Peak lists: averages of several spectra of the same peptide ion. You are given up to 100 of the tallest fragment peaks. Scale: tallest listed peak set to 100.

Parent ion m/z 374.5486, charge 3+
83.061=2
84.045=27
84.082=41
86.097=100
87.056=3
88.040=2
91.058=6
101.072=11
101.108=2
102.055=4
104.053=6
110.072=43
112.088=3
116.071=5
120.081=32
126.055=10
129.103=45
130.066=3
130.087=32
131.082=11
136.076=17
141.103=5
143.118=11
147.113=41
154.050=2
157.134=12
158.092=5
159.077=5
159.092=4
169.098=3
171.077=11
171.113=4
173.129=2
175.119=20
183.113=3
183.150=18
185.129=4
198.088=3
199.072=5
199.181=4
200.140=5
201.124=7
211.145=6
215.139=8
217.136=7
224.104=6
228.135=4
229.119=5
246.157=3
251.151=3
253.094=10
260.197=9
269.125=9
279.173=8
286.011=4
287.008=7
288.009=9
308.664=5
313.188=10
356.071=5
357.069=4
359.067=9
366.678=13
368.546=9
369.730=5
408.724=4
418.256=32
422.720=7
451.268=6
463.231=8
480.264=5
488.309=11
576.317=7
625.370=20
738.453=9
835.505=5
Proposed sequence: QSAPLHDLLK
Conf.: 99%
Modified residues: none; Calculated mass: 1120.6241 Da; Intensity explained: 68%; Bonds covered: 6 of 9; Organism: Escherichia coli
What each peak is: 84.045: immonium Q-NH3 | 84.082: immonium K-NH3 | 86.097: immonium L/I | 88.040: immonium D | 101.072: a1 | 101.108: immonium K | 110.072: immonium H | 129.103: y1-H2O | 130.087: y1-NH3 | 131.082: int(SA-CO) | 141.103: int(AP-CO) | 147.113: y1 | 159.077: int(SA) | 169.098: int(AP) | 183.150: int(PL-CO) | 198.088: b2-H2O | 199.072: b2-NH3 | 201.124: int(DL-CO) | 211.145: int(PL) | 229.119: int(DL) | 251.151: int(LH) | 253.094: int(HD) | 260.197: y2 | 269.125: b3-H2O | 279.173: y7^3 | 308.664: b6-H2O^2 | 313.188: y5^2 | 368.546: precursor-H2O^3 | 369.730: y6^2 | 418.256: y7^2 | 422.720: b8-H2O^2 | 463.231: int(PLHD) | 488.309: y4 | 576.317: int(PLHDL) | 625.370: y5 | 738.453: y6 | 835.505: y7

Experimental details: The analysed material came from Escherichia coli. Precursors were fragmented using HCD.